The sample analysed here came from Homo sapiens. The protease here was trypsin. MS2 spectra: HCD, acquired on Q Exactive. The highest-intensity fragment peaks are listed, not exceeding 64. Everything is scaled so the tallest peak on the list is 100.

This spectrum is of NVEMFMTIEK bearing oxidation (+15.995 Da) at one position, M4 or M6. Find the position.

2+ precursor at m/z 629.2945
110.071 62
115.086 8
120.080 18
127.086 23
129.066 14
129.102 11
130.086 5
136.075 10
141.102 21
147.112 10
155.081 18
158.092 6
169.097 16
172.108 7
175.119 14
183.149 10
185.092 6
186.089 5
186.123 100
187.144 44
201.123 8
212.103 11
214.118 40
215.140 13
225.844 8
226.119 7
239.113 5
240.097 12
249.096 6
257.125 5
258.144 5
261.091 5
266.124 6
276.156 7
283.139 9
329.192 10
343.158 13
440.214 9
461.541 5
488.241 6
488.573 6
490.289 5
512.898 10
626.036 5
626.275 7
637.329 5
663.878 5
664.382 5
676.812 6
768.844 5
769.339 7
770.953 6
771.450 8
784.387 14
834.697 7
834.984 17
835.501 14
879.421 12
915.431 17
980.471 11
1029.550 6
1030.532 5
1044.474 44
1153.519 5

The site is M6, that is, NVEMFM[Oxidation]TIEK. There is a fit between y5 at 637.329 and y6 at 784.387 and M6, and none between y5 at 637.329 and y6 at 784.387 and M4.

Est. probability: 99%
Annotation: 120.080 -> imm. F; 129.102 -> y1-H2O; 130.086 -> y1-NH3; 147.112 -> y1; 186.123 -> a2; 214.118 -> b2; 258.144 -> y2-H2O; 276.156 -> y2; 343.158 -> b3; 490.289 -> y4; 637.329 -> y5; 784.387 -> y6; 915.431 -> y7; 980.471 -> y8-CH4SO; 1044.474 -> y8